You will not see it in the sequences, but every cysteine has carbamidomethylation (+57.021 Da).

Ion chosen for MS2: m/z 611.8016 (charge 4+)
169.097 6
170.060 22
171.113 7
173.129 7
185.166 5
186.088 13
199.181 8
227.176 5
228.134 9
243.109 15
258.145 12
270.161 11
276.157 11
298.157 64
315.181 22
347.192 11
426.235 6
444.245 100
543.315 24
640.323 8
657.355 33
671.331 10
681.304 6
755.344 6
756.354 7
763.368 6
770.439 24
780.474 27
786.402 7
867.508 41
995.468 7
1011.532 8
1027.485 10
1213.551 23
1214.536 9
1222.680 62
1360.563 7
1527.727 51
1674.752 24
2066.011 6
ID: WKPTTTFAHAAEEGM[Oxidation]LNVPAEK
Assignment confidence: 0.90
Modifications: oxidation on M15 | Formula: C109H166N28O34S | Calculated mass: 2443.1842 Da | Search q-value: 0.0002 | Protein match: Major facilitator superfamily (MFS) profile domain-containing protein (SMACR_06024, A0A8S8ZBG8) | Location: 532-553 | Species: Sordaria macrospora
Fragment assignments:
- int. PA, 169.097
- int. LN, 228.134
- y_2-H2O, 258.145
- y_2, 276.157
- b_2-NH3, 298.157
- b_2, 315.181
- y_3, 347.192
- y_4-H2O, 426.235
- y_4, 444.245
- y_5, 543.315
- y_6-NH3, 640.323
- y_6, 657.355
- b_12++, 671.331
- y_14++, 756.354
- y_7, 770.439
- b_14, 1527.727
- b_15, 1674.752
- y_20-CH4SO, 2066.011

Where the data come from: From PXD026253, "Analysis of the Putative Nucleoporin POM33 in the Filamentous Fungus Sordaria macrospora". The sample originates from Sordaria macrospora. Recorded for this sample: material: mycelium; medium: biomalt maize medium (BMM), liquid; time: 3 days growth; extract: anti-TagRFP-T pulldown, in-gel tryptic digest. Peptides were produced with trypsin as the protease. What were the spectra measured on? Q Exactive HF. The software merged each recognised isotope cluster into one peak at charge 1.